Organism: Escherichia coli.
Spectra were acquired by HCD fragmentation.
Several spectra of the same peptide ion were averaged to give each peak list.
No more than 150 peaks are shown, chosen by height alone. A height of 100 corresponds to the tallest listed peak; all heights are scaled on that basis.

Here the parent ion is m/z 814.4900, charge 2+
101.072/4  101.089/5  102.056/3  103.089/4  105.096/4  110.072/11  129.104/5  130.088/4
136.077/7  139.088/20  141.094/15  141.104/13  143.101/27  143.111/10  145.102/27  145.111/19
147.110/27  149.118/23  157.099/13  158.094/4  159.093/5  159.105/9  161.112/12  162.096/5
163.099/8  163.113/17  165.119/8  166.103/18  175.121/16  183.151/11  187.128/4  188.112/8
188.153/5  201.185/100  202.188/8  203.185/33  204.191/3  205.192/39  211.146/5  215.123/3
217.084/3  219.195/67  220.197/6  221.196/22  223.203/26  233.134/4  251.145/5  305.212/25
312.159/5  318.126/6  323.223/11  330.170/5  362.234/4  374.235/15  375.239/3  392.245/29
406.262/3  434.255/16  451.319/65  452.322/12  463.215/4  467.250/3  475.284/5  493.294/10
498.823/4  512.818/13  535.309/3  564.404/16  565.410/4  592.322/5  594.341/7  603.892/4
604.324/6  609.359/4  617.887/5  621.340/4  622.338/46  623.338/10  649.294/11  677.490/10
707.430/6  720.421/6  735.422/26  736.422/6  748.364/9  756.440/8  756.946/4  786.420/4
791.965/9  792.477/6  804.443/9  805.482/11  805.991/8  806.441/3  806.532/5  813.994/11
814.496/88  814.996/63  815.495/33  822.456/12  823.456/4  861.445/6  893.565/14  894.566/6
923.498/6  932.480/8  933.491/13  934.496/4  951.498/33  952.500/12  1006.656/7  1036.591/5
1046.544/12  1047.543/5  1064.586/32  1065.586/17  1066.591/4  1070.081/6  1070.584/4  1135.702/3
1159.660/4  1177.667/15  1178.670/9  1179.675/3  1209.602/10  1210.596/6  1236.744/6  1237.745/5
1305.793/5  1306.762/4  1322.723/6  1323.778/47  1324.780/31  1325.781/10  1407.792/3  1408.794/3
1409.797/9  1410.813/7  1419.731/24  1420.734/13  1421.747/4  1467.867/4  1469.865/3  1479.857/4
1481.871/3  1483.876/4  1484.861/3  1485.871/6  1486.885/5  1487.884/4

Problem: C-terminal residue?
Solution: That is lysine (K).

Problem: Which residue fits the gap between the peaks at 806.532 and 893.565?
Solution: The residue mass of serine (S) is 87.032, which matches the gap of 87.033.

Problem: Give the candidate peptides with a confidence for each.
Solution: [iTRAQ8plex]-STEISELIK[iTRAQ8plex]
Conf.: secure, 99%

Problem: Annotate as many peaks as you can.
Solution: [(814.496, "prec++"), (451.319, "y1"), (814.996, "prec++ 13C"), (622.338, "b3"), (951.498, "b6"), (815.495, "prec++ 13C2"), (1064.586, "b7"), (392.245, "b1"), (735.422, "b4"), (305.212, "whole tag"), (1065.586, "b7 13C"), (564.404, "y2"), (1177.667, "b8"), (893.565, "y5"), (933.491, "b6-H2O"), (822.456, "b5"), (452.322, "y1 13C"), (952.500, "b6 13C"), (805.482, "prec-H2O++"), (493.294, "b2"), (677.490, "y3"), (623.338, "b3 13C"), (804.443, "b5-H2O"), (1178.670, "b8 13C"), (805.991, "prec-H2O++ 13C"), (594.341, "a3"), (1006.656, "y6"), (736.422, "b4 13C"), (923.498, "a6"), (1236.744, "y8"), (894.566, "y5 13C"), (604.324, "b3-H2O"), (707.430, "a4"), (330.170, "internal EIS"), (1036.591, "a7"), (475.284, "b2-H2O"), (1237.745, "y8 13C"), (806.532, "y4"), (312.159, "internal EIS-H2O"), (823.456, "b5 13C"), (1066.591, "b7 13C2"), (934.496, "b6-H2O 13C"), (1159.660, "b8-H2O"), (565.410, "y2 13C"), (102.056, "imm. E"), (1179.675, "b8 13C2"), (1135.702, "y7")]

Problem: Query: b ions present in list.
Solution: b1, b2, b3, b4, b5, b6, b7 and b8.

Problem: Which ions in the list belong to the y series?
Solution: y1, y2, y3, y4, y5, y6, y7 and y8.